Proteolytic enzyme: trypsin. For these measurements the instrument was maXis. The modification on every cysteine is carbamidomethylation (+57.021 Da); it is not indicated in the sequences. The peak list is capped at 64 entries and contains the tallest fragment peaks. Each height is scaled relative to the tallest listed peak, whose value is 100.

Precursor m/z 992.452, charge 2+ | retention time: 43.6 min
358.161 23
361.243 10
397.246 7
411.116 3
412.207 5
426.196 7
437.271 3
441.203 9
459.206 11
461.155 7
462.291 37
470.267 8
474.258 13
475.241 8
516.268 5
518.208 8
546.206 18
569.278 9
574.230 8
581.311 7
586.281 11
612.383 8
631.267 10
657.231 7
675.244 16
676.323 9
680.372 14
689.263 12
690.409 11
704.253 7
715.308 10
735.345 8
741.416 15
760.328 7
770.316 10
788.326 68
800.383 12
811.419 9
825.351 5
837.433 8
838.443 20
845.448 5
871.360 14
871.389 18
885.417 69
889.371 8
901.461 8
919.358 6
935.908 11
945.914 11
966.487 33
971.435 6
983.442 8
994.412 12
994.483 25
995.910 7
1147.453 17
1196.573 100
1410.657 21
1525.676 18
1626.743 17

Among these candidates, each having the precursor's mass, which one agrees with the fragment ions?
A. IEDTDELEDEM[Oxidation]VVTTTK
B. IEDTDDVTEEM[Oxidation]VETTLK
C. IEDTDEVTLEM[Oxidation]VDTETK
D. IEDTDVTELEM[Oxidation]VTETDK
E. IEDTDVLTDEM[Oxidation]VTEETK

B.

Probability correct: 99%
Labelled peaks: 1196.573 is y(10) | 788.326 is b(7) | 462.291 is y(4) | 966.487 is y(8) | 358.161 is b(3) | 1410.657 is y(12) | 871.389 is y(15) 2+ | 1525.676 is y(13) | 1147.453 is b(10) | 1626.743 is y(14) | 871.360 is b(8)-H2O | 689.263 is b(6) | 935.908 is y(16) 2+ | 690.409 is y(6) | 459.206 is b(4) | 361.243 is y(3) | 770.316 is b(7)-H2O | 441.203 is b(4)-H2O | 574.230 is b(5) | 983.442 is precursor-H2O 2+ | 837.433 is y(7) | 889.371 is b(8)